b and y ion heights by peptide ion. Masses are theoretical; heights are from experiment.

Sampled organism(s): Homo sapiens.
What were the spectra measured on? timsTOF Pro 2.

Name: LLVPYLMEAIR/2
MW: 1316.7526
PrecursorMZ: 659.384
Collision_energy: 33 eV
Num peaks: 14
227.175 22 b2
326.244 30 b3
359.240 27 y3
423.297 15 b4
488.283 17 y4
586.360 12 b5
619.323 6 y5
699.444 10 b6
732.407 33 y6
830.484 13 b7
895.471 23 y7
992.523 100 y8
1091.592 11 y9
1143.648 9 b10

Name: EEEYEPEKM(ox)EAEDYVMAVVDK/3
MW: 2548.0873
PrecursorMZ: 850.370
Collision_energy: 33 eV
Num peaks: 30
262.140 46 y2
361.208 39 y3
460.277 39 y4
531.314 30 y5
591.237 63 b9++
655.758 37 b10++
662.354 38 y6
680.241 56 b5
691.277 35 b11++
755.798 34 b12++
758.339 46 y13++
761.423 53 y7
813.312 18 b13++
822.386 38 y14++
894.843 31 b14++
906.336 28 b7
924.486 37 y8
935.434 55 y16++
944.378 100 b15++
999.955 14 y17++
1009.898 14 b16++
1034.431 34 b8
1039.513 15 y9
1045.416 24 b17++
1094.950 51 b18++
1146.008 70 y19++
1168.555 26 y10
1201.998 35 b20++
1210.530 15 y20++
1239.593 43 y11

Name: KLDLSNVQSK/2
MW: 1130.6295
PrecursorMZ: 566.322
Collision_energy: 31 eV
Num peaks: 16
234.145 15 y2
242.186 6 b2
357.213 5 b3
362.203 11 y3
461.272 24 y4
470.297 8 b4
557.329 16 b5
575.315 8 y5
662.347 10 y6
671.372 14 b6
770.441 21 b7
775.431 17 y7
890.458 100 y8
898.499 9 b8
985.531 17 b9
1003.542 29 y9

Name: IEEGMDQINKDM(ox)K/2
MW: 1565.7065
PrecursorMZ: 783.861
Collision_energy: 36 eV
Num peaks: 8
294.148 67 y2
537.270 67 y4
675.265 91 b6
764.397 89 y6
892.456 100 y7
1138.523 80 y9
1195.545 45 y10
1273.573 89 b11

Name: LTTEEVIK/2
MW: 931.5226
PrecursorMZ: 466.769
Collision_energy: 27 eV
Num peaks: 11
215.139 23 b2
260.197 10 y2
359.265 12 y3
445.229 10 b4
488.308 19 y4
574.272 5 b5
617.350 20 y5
673.340 11 b6
718.398 100 y6
786.424 7 b7
819.446 57 y7

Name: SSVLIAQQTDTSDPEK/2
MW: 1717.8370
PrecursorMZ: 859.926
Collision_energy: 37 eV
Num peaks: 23
274.140 39 b3
276.155 34 y2
373.208 32 y3
387.224 100 b4
488.235 20 y4
500.308 35 b5
571.345 38 b6
575.267 17 y5
676.315 27 y6
699.404 31 b7
791.342 38 y7
827.462 25 b8
892.389 30 y8
928.510 48 b9
1020.448 52 y9
1043.537 24 b10
1144.584 20 b11
1148.507 36 y10
1219.544 59 y11
1231.616 5 b12
1332.628 27 y12
1346.643 29 b13
1445.712 27 y13